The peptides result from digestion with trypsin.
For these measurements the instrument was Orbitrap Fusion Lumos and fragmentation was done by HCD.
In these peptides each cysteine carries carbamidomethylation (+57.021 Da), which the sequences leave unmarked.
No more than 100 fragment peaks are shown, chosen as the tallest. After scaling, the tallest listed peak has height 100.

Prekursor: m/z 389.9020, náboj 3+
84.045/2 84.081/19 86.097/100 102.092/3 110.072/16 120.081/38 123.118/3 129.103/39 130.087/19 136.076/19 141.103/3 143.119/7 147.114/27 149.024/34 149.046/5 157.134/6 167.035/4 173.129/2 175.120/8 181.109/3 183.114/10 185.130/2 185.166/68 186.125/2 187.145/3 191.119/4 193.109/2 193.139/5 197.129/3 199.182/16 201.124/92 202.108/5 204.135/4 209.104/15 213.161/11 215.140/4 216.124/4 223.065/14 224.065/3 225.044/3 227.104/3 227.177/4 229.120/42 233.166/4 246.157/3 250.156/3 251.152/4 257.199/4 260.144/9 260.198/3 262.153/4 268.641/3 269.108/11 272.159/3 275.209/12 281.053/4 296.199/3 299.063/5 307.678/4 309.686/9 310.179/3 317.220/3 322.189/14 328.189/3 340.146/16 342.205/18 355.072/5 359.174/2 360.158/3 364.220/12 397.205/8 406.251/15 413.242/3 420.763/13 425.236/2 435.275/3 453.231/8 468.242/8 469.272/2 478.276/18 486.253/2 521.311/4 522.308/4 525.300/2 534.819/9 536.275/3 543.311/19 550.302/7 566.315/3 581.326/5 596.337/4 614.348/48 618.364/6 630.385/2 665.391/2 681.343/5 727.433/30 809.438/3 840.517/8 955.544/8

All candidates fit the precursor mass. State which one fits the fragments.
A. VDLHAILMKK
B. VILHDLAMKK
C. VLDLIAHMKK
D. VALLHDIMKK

VLDLIAHMKK, labeled C. Matches (b and y ions) = 9 for A, 7 for B, 16 for C and 4 for D.

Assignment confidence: high, 99%
Fragment assignments: 86.097 imm L/I; 201.124 internal LD-CO; 185.166 a2; 614.348 y5; 229.120 internal LD; 129.103 y1-H2O; 727.433 y6; 147.114 y1; 84.081 imm K-NH3; 543.311 y4; 130.087 y1-NH3; 342.205 internal LDL; 478.276 y8++; 110.072 imm H; 340.146 internal AHM; 199.182 internal LI-CO; 406.251 y3; 209.104 internal AH; 322.189 internal IAH; 420.763 y7++; 364.220 y6++; 275.209 y2; 269.108 internal HM; 213.161 b2; 534.819 y9++; 260.144 internal MK; 840.517 y7; 955.544 y8; 453.231 internal IAHM; 397.205 internal HMK; 468.242 internal AHMK; 157.134 internal IA-CO; 227.177 internal LI; 307.678 y5++; 257.199 y2-H2O; 413.242 internal DLIA; 328.189 b3; 272.159 y4++; 310.179 b3-H2O; 181.109 internal AH-CO; 435.275 internal LIAH; 525.300 y4-H2O; 469.272 y8-H2O++; 185.130 internal IA